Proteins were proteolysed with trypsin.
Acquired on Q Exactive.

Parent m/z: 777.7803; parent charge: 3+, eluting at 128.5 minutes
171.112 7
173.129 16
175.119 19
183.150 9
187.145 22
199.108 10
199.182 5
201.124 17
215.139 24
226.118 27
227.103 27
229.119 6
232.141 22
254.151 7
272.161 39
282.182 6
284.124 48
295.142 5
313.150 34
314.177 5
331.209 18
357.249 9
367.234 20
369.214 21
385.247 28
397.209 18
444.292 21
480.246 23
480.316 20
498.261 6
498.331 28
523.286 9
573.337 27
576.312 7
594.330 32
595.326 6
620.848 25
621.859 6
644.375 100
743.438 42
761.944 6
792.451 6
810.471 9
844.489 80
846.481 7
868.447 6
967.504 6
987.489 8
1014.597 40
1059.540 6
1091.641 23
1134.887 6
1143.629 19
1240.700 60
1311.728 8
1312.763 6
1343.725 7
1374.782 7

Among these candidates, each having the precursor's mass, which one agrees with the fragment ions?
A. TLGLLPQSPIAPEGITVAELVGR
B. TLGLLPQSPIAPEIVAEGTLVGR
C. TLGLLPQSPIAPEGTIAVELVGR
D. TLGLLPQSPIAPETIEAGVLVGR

Pick A, TLGLLPQSPIAPEGITVAELVGR.

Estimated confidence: 0.99
Identified fragments:
171.112 → internal LG
173.129 → internal TV-CO
175.119 → y1
187.145 → a2
199.108 → internal PE-CO
201.124 → internal TV
215.139 → b2
226.118 → internal PQ
227.103 → internal PE
232.141 → y2
254.151 → b3-H2O
272.161 → b3
282.182 → internal PIA
284.124 → internal PEG
295.142 → internal PQS-H2O
313.150 → internal PQS
331.209 → y3
357.249 → a4
367.234 → b4-H2O
369.214 → internal SPIA
385.247 → b4
397.209 → internal PEGI
444.292 → y4
480.316 → b5-H2O
498.331 → b5
523.286 → internal PQSPI
573.337 → y5
620.848 → y12²⁺
644.375 → y6
743.438 → y7
810.471 → b8
844.489 → y8
1014.597 → y10
1091.641 → b11
1143.629 → y11
1240.700 → y12
1311.728 → y13
1374.782 → b14